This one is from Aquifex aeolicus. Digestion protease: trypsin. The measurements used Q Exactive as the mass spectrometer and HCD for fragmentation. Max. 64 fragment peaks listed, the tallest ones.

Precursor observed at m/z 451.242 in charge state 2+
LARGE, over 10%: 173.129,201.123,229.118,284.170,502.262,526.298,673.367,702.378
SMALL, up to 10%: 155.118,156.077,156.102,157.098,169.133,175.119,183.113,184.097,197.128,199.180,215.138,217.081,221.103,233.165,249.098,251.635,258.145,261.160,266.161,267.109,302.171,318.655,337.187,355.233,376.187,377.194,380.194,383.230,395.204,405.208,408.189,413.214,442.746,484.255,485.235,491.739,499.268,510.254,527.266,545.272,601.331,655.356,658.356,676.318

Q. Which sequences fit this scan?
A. DIFIEHK - good, 95%

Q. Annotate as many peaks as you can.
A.
201.123	a2
673.367	y5
284.170	y2
526.298	y4
229.118	b2
413.214	y3
395.204	y3-H2O
266.161	y2-H2O
267.109	int(EH)
233.165	int(IF-CO)
337.187	y5(2+)
249.098	int(EH-H2O)
655.356	y5-H2O
380.194	int(IEH)
261.160	int(IF)
376.187	b3

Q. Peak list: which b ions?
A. b2 and b3.